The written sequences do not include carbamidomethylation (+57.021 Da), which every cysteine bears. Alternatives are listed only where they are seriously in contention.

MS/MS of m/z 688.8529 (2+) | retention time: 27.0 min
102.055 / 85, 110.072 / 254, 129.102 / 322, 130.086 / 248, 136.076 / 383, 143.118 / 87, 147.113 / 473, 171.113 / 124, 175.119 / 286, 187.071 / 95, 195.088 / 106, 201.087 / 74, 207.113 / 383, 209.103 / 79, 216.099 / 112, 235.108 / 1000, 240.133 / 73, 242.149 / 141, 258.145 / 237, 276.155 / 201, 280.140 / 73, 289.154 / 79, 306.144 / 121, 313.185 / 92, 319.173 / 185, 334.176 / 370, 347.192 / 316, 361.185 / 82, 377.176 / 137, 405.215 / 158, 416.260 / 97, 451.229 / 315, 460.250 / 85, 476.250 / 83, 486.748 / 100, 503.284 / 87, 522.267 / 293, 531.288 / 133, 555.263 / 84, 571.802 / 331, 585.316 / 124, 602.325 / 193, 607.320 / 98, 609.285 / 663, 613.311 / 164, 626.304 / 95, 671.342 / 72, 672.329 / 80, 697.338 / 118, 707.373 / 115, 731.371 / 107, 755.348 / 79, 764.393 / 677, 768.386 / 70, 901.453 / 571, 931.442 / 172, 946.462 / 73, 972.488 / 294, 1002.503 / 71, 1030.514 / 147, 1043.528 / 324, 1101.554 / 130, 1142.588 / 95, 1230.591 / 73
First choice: YAVAAHGGFGVAEK, probability 0.99
PTMs: none | Precursor error: +2.0 ppm | Taxon: Frankia alni | Precursor neutral mass: 1375.691 Da | Stretches of unproven order: G8-F9
Ions assigned:
147.113: y1
276.155: y2
347.192: y3
503.284: y5
707.373: y7
764.393: y8
901.453: y9
451.229: y9^2
972.488: y10
486.748: y10^2
1043.528: y11
522.267: y11^2
1142.588: y12
571.802: y12^2
607.320: y13^2
235.108: b2
334.176: b3
405.215: b4
476.250: b5
613.311: b6
931.442: b10
1030.514: b11
1101.554: b12
1230.591: b13
129.102: y1-18
130.086: y1-17
258.145: y2-18
207.113: a2
585.316: a6
143.118: int AV-28
171.113: int AV
195.088: int HG
201.087: int AE
209.103: int AH
242.149: int AVA
280.140: int AAH
313.185: int AVAA
361.185: int GFGV
102.055: imm E
110.072: imm H
136.076: imm Y

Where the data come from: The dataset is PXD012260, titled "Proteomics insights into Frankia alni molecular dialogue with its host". organism=Frankia alni ACN14a. Sample conditions: strain: ACN14a. Proteolysis was carried out with trypsin. Instrument of acquisition: Q Exactive.